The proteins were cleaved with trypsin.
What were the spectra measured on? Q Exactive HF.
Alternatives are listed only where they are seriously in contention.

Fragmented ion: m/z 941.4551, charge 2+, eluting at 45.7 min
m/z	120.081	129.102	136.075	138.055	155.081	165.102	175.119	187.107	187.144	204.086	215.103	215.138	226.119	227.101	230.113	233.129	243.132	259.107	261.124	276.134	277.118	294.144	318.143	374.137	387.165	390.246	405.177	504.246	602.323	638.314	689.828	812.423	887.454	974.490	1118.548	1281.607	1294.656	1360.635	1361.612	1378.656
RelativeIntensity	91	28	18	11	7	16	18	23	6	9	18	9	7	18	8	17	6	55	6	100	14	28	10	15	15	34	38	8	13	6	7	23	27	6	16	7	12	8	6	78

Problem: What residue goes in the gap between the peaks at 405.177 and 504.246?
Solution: The observed gap, 99.069, agrees with the residue mass of valine (V), 99.068.

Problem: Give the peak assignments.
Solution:
* 276.134 = internal FQ
* 120.081 = imm F
* 1378.656 = y13
* 259.107 = b2-H2O
* 405.177 = b3
* 390.246 = y3
* 887.454 = y8
* 136.075 = imm Y
* 175.119 = y1
* 233.129 = internal PY-CO
* 1118.548 = y11
* 387.165 = b3-H2O
* 277.118 = b2
* 602.323 = y5
* 318.143 = internal PYG
* 1360.635 = y13-H2O
* 504.246 = b4
* 689.828 = y13++
* 1281.607 = y12
* 974.490 = y9
* 261.124 = internal PY

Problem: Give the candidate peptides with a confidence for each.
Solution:
1. (ac)-SFQVPYGSSPSTPDKSR (prob. 99%)

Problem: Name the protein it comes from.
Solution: Nuclear pore complex protein Nup85 (IFM46972_07000, A0A8H3P3L9, Aspergillus udagawae), residues 2 to 18 (shared; other genes: 6).

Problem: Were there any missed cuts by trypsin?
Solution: Missed cleavages: 1; C-terminal to K15.

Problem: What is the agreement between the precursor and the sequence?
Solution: Taking 941.4525 as the calculated m/z, the error equals +2.8 ppm.

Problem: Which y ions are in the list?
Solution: y1, y3, y5, y8, y9, y11, y12 and y13.